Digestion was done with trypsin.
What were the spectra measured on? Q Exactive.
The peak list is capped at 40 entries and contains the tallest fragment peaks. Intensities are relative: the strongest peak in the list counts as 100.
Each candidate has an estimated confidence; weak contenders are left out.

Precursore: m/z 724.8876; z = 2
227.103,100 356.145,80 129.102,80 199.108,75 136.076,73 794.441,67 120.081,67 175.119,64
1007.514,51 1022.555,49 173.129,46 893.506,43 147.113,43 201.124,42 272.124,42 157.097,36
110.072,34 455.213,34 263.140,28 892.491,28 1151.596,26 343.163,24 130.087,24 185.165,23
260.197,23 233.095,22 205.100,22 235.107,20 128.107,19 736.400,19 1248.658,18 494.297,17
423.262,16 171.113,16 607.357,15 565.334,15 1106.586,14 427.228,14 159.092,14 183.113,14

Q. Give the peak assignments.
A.
  129.102 y1-H2O
  130.087 y1-NH3
  136.076 imm Y
  147.113 y1
  173.129 a2
  183.113 b2-H2O
  201.124 b2
  260.197 y2
  356.145 int PEE
  423.262 y3
  455.213 int PEEV
  494.297 y4
  565.334 y5
  794.441 y8
  893.506 y9
  1022.555 y10
  1151.596 y11
  1248.658 y12

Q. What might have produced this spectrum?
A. VTPEEVASAAAYLK, probability 99%

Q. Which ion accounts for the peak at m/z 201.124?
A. It is b2 at m/z 201.124: the first 2 residues (VT), charge 1+.

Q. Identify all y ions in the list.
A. y1, y2, y3, y4, y5, y8, y9, y10, y11 and y12.

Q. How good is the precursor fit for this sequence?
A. A theoretical m/z of 724.8852 puts the error at +3.3 ppm.

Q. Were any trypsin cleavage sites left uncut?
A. No.